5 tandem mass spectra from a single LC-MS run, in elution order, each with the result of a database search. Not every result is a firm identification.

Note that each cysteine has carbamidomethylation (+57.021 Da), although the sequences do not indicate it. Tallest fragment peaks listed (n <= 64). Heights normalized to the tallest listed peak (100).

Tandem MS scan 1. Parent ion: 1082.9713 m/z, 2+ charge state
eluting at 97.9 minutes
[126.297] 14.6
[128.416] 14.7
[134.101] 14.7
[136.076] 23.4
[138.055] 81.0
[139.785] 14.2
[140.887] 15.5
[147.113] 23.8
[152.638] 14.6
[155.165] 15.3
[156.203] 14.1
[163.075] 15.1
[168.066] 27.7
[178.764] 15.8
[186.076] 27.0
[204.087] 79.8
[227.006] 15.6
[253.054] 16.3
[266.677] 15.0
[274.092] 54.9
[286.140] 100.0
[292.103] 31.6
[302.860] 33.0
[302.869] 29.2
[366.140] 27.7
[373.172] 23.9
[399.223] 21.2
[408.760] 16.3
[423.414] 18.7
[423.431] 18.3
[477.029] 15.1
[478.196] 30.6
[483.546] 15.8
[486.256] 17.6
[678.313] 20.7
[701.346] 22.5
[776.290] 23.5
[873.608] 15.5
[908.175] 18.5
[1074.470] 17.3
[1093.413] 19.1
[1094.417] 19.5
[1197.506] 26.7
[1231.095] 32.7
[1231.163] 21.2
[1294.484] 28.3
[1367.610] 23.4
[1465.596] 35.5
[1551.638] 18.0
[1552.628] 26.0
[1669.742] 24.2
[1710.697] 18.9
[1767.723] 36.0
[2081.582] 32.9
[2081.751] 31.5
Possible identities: {"GDIISQSGLSNSTESLDS(+79.97)M(+15.99)K": 0.95}
Peaks accounted for:
[126.297] 14.6 "unknown"
[128.416] 14.7 "unknown"
[134.101] 14.7 "unknown"
[136.076] 23.4 "unknown"
[138.055] 81.0 "unknown"
[139.785] 14.2 "unknown"
[140.887] 15.5 "unknown"
[147.113] 23.8 "y1"
[152.638] 14.6 "unknown"
[155.165] 15.3 "unknown"
[156.203] 14.1 "unknown"
[163.075] 15.1 "unknown"
[168.066] 27.7 "unknown"
[178.764] 15.8 "unknown"
[186.076] 27.0 "unknown"
[204.087] 79.8 "unknown"
[227.006] 15.6 "unknown"
[253.054] 16.3 "unknown"
[266.677] 15.0 "unknown"
[274.092] 54.9 "unknown"
[286.140] 100.0 "b3"
[292.103] 31.6 "unknown"
[302.860] 33.0 "unknown"
[302.869] 29.2 "unknown"
[366.140] 27.7 "unknown"
[373.172] 23.9 "unknown"
[399.223] 21.2 "b4"
[408.760] 16.3 "unknown"
[423.414] 18.7 "unknown"
[423.431] 18.3 "unknown"
[477.029] 15.1 "unknown"
[478.196] 30.6 "y4-98"
[483.546] 15.8 "unknown"
[486.256] 17.6 "b5"
[678.313] 20.7 "y6-98"
[701.346] 22.5 "b7"
[776.290] 23.5 "y6"
[873.608] 15.5 "unknown"
[908.175] 18.5 "unknown"
[1074.470] 17.3 "unknown"
[1093.413] 19.1 "y9"
[1094.417] 19.5 "y9+i"
[1197.506] 26.7 "unknown"
[1231.095] 32.7 "unknown"
[1231.163] 21.2 "unknown"
[1294.484] 28.3 "y11"
[1367.610] 23.4 "unknown"
[1465.596] 35.5 "unknown"
[1551.638] 18.0 "y14"
[1552.628] 26.0 "y14+i"
[1669.742] 24.2 "unknown"
[1710.697] 18.9 "unknown"
[1767.723] 36.0 "unknown"
[2081.582] 32.9 "unknown"
[2081.751] 31.5 "unknown"

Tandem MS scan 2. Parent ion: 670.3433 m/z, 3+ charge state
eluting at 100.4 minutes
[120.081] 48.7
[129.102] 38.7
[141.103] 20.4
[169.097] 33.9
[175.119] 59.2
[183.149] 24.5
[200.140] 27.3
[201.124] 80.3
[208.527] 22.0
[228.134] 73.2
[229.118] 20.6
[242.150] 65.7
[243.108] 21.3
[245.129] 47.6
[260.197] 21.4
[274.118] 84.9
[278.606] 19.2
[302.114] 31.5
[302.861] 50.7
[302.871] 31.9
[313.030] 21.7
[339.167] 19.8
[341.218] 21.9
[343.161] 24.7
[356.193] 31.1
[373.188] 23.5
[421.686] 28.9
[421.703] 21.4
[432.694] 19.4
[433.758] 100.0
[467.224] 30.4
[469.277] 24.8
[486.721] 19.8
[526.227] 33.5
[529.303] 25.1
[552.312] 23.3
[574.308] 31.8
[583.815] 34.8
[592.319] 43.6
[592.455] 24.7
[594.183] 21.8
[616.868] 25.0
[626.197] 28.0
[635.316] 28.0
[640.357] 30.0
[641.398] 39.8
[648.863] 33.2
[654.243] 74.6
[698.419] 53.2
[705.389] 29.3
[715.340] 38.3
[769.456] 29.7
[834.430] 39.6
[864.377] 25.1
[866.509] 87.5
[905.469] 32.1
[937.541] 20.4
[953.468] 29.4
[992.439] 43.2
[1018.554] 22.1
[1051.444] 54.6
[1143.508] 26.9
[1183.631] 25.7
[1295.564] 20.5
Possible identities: {"LTHVDS(+79.97)PLEAPAGPLGQVK": 0.80, "LT(+79.97)HVDSPLEAPAGPLGQVK": 0.10}
Peaks accounted for (top candidate):
[120.081] 48.7 "unknown"
[129.102] 38.7 "y1-18"
[141.103] 20.4 "unknown"
[169.097] 33.9 "unknown"
[175.119] 59.2 "unknown"
[183.149] 24.5 "unknown"
[200.140] 27.3 "unknown"
[201.124] 80.3 "unknown"
[208.527] 22.0 "unknown"
[228.134] 73.2 "unknown"
[229.118] 20.6 "unknown"
[242.150] 65.7 "unknown"
[243.108] 21.3 "unknown"
[245.129] 47.6 "unknown"
[260.197] 21.4 "unknown"
[274.118] 84.9 "unknown"
[278.606] 19.2 "unknown"
[302.114] 31.5 "unknown"
[302.861] 50.7 "unknown"
[302.871] 31.9 "unknown"
[313.030] 21.7 "unknown"
[339.167] 19.8 "unknown"
[341.218] 21.9 "unknown"
[343.161] 24.7 "unknown"
[356.193] 31.1 "unknown"
[373.188] 23.5 "unknown"
[421.686] 28.9 "unknown"
[421.703] 21.4 "unknown"
[432.694] 19.4 "unknown"
[433.758] 100.0 "y9^2"
[467.224] 30.4 "unknown"
[469.277] 24.8 "y10^2"
[486.721] 19.8 "unknown"
[526.227] 33.5 "unknown"
[529.303] 25.1 "unknown"
[552.312] 23.3 "unknown"
[574.308] 31.8 "unknown"
[583.815] 34.8 "unknown"
[592.319] 43.6 "unknown"
[592.455] 24.7 "unknown"
[594.183] 21.8 "unknown"
[616.868] 25.0 "unknown"
[626.197] 28.0 "unknown"
[635.316] 28.0 "b6-98"
[640.357] 30.0 "unknown"
[641.398] 39.8 "y6"
[648.863] 33.2 "unknown"
[654.243] 74.6 "unknown"
[698.419] 53.2 "y7"
[705.389] 29.3 "unknown"
[715.340] 38.3 "unknown"
[769.456] 29.7 "y8"
[834.430] 39.6 "unknown"
[864.377] 25.1 "unknown"
[866.509] 87.5 "y9"
[905.469] 32.1 "unknown"
[937.541] 20.4 "y10"
[953.468] 29.4 "unknown"
[992.439] 43.2 "unknown"
[1018.554] 22.1 "unknown"
[1051.444] 54.6 "unknown"
[1143.508] 26.9 "b10"
[1183.631] 25.7 "unknown"
[1295.564] 20.5 "unknown"

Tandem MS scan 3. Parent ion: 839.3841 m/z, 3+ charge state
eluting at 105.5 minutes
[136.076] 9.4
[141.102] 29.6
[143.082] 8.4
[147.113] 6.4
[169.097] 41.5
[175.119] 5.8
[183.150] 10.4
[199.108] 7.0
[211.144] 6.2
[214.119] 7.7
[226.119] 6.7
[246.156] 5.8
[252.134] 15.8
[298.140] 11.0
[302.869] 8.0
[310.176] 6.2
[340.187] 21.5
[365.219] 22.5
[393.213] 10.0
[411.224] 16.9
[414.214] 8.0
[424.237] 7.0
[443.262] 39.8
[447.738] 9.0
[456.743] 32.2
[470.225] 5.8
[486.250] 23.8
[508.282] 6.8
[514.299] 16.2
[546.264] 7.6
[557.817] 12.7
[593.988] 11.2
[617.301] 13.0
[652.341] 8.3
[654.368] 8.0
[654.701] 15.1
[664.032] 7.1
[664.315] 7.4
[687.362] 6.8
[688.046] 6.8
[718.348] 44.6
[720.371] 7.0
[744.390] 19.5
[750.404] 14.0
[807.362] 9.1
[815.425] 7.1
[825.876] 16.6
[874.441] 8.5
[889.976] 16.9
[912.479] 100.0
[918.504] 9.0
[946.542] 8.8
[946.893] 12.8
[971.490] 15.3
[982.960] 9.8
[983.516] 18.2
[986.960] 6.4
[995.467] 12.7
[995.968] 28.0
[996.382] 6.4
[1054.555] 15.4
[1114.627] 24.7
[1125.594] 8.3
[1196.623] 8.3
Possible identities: {"EPALPLEPDSGGNTS(+79.97)PGVTANGEAR": 0.65, "EPALPLEPDSGGNT(+79.97)SPGVTANGEAR": 0.10, "EPALPLEPDS(+79.97)GGNTSPGVTANGEAR": 0.10}
Peaks accounted for (top candidate):
[136.076] 9.4 "unknown"
[141.102] 29.6 "unknown"
[143.082] 8.4 "unknown"
[147.113] 6.4 "unknown"
[169.097] 41.5 "unknown"
[175.119] 5.8 "y1"
[183.150] 10.4 "unknown"
[199.108] 7.0 "a2"
[211.144] 6.2 "unknown"
[214.119] 7.7 "unknown"
[226.119] 6.7 "unknown"
[246.156] 5.8 "y2"
[252.134] 15.8 "unknown"
[298.140] 11.0 "b3"
[302.869] 8.0 "unknown"
[310.176] 6.2 "unknown"
[340.187] 21.5 "int(PLE)"
[365.219] 22.5 "unknown"
[393.213] 10.0 "b4-18"
[411.224] 16.9 "b4"
[414.214] 8.0 "y4-18"
[424.237] 7.0 "unknown"
[443.262] 39.8 "unknown"
[447.738] 9.0 "unknown"
[456.743] 32.2 "unknown"
[470.225] 5.8 "unknown"
[486.250] 23.8 "y10^2"
[508.282] 6.8 "b5"
[514.299] 16.2 "unknown"
[546.264] 7.6 "y5"
[557.817] 12.7 "unknown"
[593.988] 11.2 "unknown"
[617.301] 13.0 "y6"
[652.341] 8.3 "unknown"
[654.368] 8.0 "unknown"
[654.701] 15.1 "unknown"
[664.032] 7.1 "unknown"
[664.315] 7.4 "unknown"
[687.362] 6.8 "unknown"
[688.046] 6.8 "unknown"
[718.348] 44.6 "y7"
[720.371] 7.0 "unknown"
[744.390] 19.5 "unknown"
[750.404] 14.0 "b7"
[807.362] 9.1 "unknown"
[815.425] 7.1 "unknown"
[825.876] 16.6 "unknown"
[874.441] 8.5 "y9"
[889.976] 16.9 "unknown"
[912.479] 100.0 "unknown"
[918.504] 9.0 "unknown"
[946.542] 8.8 "unknown"
[946.893] 12.8 "unknown"
[971.490] 15.3 "y10"
[982.960] 9.8 "unknown"
[983.516] 18.2 "unknown"
[986.960] 6.4 "unknown"
[995.467] 12.7 "unknown"
[995.968] 28.0 "unknown"
[996.382] 6.4 "unknown"
[1054.555] 15.4 "unknown"
[1114.627] 24.7 "unknown"
[1125.594] 8.3 "unknown"
[1196.623] 8.3 "unknown"

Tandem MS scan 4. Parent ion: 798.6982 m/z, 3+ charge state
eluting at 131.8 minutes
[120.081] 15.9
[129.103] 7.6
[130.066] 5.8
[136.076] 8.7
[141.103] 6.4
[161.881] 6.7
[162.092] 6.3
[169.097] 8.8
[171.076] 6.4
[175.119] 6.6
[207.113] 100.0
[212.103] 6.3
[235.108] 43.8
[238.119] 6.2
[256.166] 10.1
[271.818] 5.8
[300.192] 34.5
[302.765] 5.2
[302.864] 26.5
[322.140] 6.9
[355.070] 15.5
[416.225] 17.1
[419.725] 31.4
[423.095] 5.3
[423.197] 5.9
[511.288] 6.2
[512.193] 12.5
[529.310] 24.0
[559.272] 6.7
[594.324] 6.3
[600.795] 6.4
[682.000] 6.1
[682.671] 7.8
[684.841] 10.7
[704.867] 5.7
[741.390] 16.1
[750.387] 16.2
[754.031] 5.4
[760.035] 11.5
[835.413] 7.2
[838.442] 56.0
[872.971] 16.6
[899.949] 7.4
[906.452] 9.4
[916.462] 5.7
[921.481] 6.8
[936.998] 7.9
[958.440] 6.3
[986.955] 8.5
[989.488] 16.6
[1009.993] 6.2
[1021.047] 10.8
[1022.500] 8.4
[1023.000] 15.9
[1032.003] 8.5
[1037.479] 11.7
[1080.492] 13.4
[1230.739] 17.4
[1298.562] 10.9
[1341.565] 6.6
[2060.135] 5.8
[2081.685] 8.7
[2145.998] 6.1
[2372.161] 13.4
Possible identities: {"SFSTGSDLGHWVTT(+79.97)PPDIPGSR": 0.70, "SFSTGSDLGHWVT(+79.97)TPPDIPGSR": 0.10, "SFSTGS(+79.97)DLGHWVTTPPDIPGSR": 0.05}
Peaks accounted for (top candidate):
[120.081] 15.9 "immonium F"
[129.103] 7.6 "unknown"
[130.066] 5.8 "unknown"
[136.076] 8.7 "unknown"
[141.103] 6.4 "unknown"
[161.881] 6.7 "unknown"
[162.092] 6.3 "unknown"
[169.097] 8.8 "unknown"
[171.076] 6.4 "unknown"
[175.119] 6.6 "y1"
[207.113] 100.0 "a2"
[212.103] 6.3 "unknown"
[235.108] 43.8 "b2"
[238.119] 6.2 "unknown"
[256.166] 10.1 "unknown"
[271.818] 5.8 "unknown"
[300.192] 34.5 "unknown"
[302.765] 5.2 "unknown"
[302.864] 26.5 "unknown"
[322.140] 6.9 "b3"
[355.070] 15.5 "unknown"
[416.225] 17.1 "y4"
[419.725] 31.4 "y8^2"
[423.095] 5.3 "unknown"
[423.197] 5.9 "int(DLGH)"
[511.288] 6.2 "unknown"
[512.193] 12.5 "unknown"
[529.310] 24.0 "y5"
[559.272] 6.7 "unknown"
[594.324] 6.3 "unknown"
[600.795] 6.4 "unknown"
[682.000] 6.1 "unknown"
[682.671] 7.8 "unknown"
[684.841] 10.7 "unknown"
[704.867] 5.7 "unknown"
[741.390] 16.1 "y7"
[750.387] 16.2 "unknown"
[754.031] 5.4 "unknown"
[760.035] 11.5 "unknown"
[835.413] 7.2 "unknown"
[838.442] 56.0 "y8"
[872.971] 16.6 "unknown"
[899.949] 7.4 "unknown"
[906.452] 9.4 "unknown"
[916.462] 5.7 "unknown"
[921.481] 6.8 "y9-98"
[936.998] 7.9 "unknown"
[958.440] 6.3 "unknown"
[986.955] 8.5 "unknown"
[989.488] 16.6 "unknown"
[1009.993] 6.2 "unknown"
[1021.047] 10.8 "unknown"
[1022.500] 8.4 "unknown"
[1023.000] 15.9 "unknown"
[1032.003] 8.5 "unknown"
[1037.479] 11.7 "unknown"
[1080.492] 13.4 "y20^2"
[1230.739] 17.4 "unknown"
[1298.562] 10.9 "unknown"
[1341.565] 6.6 "unknown"
[2060.135] 5.8 "unknown"
[2081.685] 8.7 "unknown"
[2145.998] 6.1 "unknown"
[2372.161] 13.4 "unknown"

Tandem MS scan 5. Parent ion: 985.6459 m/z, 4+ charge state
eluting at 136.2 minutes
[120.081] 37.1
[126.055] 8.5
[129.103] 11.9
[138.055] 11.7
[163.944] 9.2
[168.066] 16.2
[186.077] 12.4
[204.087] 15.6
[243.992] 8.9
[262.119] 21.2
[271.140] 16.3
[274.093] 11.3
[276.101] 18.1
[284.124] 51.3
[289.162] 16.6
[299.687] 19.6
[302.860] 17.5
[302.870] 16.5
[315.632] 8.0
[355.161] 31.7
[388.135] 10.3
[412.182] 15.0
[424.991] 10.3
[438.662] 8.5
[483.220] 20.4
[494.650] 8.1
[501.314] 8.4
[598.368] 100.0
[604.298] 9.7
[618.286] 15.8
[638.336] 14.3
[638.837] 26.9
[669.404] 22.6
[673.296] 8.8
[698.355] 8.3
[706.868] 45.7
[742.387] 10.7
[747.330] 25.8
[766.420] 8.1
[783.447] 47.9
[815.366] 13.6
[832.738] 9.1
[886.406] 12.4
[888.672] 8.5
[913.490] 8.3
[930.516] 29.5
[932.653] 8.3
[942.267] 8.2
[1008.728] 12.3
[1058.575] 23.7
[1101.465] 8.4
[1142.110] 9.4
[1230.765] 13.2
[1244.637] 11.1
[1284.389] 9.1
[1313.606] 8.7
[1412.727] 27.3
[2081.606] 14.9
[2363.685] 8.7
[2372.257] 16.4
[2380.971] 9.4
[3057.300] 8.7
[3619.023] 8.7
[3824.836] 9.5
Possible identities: {"GVNFAEEPM(+15.99)QS(+79.97)DS(+79.97)EDGEEEEAAPADAGAFNAPVINR": 0.90}
Peaks accounted for:
[120.081] 37.1 "immonium F"
[126.055] 8.5 "unknown"
[129.103] 11.9 "a2"
[138.055] 11.7 "unknown"
[163.944] 9.2 "unknown"
[168.066] 16.2 "unknown"
[186.077] 12.4 "unknown"
[204.087] 15.6 "unknown"
[243.992] 8.9 "unknown"
[262.119] 21.2 "int(NF)"
[271.140] 16.3 "b3"
[274.093] 11.3 "unknown"
[276.101] 18.1 "int(M(+15.99)Q)"
[284.124] 51.3 "int(PAD)"
[289.162] 16.6 "y2"
[299.687] 19.6 "y5^2"
[302.860] 17.5 "unknown"
[302.870] 16.5 "unknown"
[315.632] 8.0 "unknown"
[355.161] 31.7 "int(APAD)"
[388.135] 10.3 "int(EEE)"
[412.182] 15.0 "int(PADAG)"
[424.991] 10.3 "unknown"
[438.662] 8.5 "unknown"
[483.220] 20.4 "int(PADAGA)"
[494.650] 8.1 "unknown"
[501.314] 8.4 "y4"
[598.368] 100.0 "y5"
[604.298] 9.7 "unknown"
[618.286] 15.8 "b6"
[638.336] 14.3 "unknown"
[638.837] 26.9 "unknown"
[669.404] 22.6 "y6"
[673.296] 8.8 "unknown"
[698.355] 8.3 "y14-17^2"
[706.868] 45.7 "y14^2"
[742.387] 10.7 "y15^2"
[747.330] 25.8 "b7"
[766.420] 8.1 "y7-17"
[783.447] 47.9 "y7"
[815.366] 13.6 "unknown"
[832.738] 9.1 "unknown"
[886.406] 12.4 "unknown"
[888.672] 8.5 "unknown"
[913.490] 8.3 "y8-17"
[930.516] 29.5 "y8"
[932.653] 8.3 "unknown"
[942.267] 8.2 "unknown"
[1008.728] 12.3 "unknown"
[1058.575] 23.7 "y10"
[1101.465] 8.4 "b10-18"
[1142.110] 9.4 "unknown"
[1230.765] 13.2 "unknown"
[1244.637] 11.1 "y12"
[1284.389] 9.1 "unknown"
[1313.606] 8.7 "unknown"
[1412.727] 27.3 "y14"
[2081.606] 14.9 "unknown"
[2363.685] 8.7 "unknown"
[2372.257] 16.4 "unknown"
[2380.971] 9.4 "unknown"
[3057.300] 8.7 "unknown"
[3619.023] 8.7 "unknown"
[3824.836] 9.5 "unknown"

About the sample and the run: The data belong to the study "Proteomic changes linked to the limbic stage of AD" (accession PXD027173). The biological source of the sample is Homo sapiens. Digestion enzyme: trypsin. Instrument = Q Exactive HF; fragmentation = HCD.